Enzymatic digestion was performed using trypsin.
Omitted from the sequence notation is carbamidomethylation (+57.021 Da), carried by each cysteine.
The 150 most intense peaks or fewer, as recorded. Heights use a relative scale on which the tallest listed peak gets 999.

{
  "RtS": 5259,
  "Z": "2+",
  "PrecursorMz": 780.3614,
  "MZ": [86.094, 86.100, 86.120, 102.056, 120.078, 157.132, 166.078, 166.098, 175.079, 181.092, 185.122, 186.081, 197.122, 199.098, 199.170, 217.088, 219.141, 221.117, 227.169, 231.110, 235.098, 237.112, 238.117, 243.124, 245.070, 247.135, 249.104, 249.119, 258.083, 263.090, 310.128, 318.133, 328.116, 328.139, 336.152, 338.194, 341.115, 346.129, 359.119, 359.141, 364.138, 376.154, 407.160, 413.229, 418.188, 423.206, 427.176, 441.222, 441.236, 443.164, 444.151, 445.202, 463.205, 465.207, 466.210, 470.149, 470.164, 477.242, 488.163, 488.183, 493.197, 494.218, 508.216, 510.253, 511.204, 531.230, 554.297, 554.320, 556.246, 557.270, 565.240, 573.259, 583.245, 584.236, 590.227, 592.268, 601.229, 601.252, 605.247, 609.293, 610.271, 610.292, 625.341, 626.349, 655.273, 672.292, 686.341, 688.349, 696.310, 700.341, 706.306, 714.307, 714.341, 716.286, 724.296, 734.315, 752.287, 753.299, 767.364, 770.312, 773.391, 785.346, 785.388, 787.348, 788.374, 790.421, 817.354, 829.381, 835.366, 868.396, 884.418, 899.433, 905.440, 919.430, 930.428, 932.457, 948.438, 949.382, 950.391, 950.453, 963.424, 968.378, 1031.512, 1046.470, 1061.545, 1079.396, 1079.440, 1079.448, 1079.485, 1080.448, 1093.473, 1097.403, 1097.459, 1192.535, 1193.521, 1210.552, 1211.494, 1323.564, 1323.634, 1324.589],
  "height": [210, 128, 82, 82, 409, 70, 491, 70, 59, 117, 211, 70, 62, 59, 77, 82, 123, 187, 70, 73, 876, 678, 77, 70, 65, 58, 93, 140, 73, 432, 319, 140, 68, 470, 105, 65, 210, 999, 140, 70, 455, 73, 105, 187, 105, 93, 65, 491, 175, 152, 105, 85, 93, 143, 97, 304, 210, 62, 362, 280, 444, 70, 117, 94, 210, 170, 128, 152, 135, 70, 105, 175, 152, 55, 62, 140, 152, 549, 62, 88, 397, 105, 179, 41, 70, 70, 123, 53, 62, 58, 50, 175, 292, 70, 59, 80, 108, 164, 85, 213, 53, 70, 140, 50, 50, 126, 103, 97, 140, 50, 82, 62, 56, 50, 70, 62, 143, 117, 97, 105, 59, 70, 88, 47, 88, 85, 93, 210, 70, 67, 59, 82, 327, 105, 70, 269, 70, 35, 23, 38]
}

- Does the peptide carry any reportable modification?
  Modifications to report: none.

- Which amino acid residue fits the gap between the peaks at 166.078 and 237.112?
  Peak-to-peak difference 71.034; matches alanine (A), residue mass 71.037.

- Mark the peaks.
  immonium L/I (86.094); immonium E (102.056); immonium F (120.078); y1 (166.078); a2 (235.098); y2 (237.112); y2 isotope (238.117); b2 (263.090); a3 (336.152); b3-H2O (346.129); int CPT (359.141); b3 (364.138); int PTEI (441.236); int CPTE (488.183); b4-H2O (493.197); int TFVC (508.216); b4 (511.204); int PTEII (554.320); b5-H2O (592.268); b5 (610.292); int PTEIIA (625.341); int PTEIIA isotope (626.349); b6-H2O (752.287); b6 (770.312); y7 (790.421); y8-H2O (932.457); y8 (950.453); b8 (968.378); y9-H2O (1031.512); b9-H2O (1079.448); b9-H2O isotope (1080.448); b9 (1097.459); b10-H2O (1192.535); b10-H2O isotope (1193.521); b10 (1210.552); b11 (1323.634)

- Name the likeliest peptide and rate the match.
  * DFTFVCPTEIIAF (firm, 99%)

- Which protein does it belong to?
  Alkyl hydroperoxide reductase C (ahpC, P21762, Helicobacter pylori), residues 44 to 56.

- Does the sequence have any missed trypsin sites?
  The peptide contains none.

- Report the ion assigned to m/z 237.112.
  You are looking at y2 at m/z 237.112, which corresponds to the last 2 residues (AF), charge 1+.

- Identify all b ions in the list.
  b2, b3, b4, b5, b6, b8, b9, b10 and b11.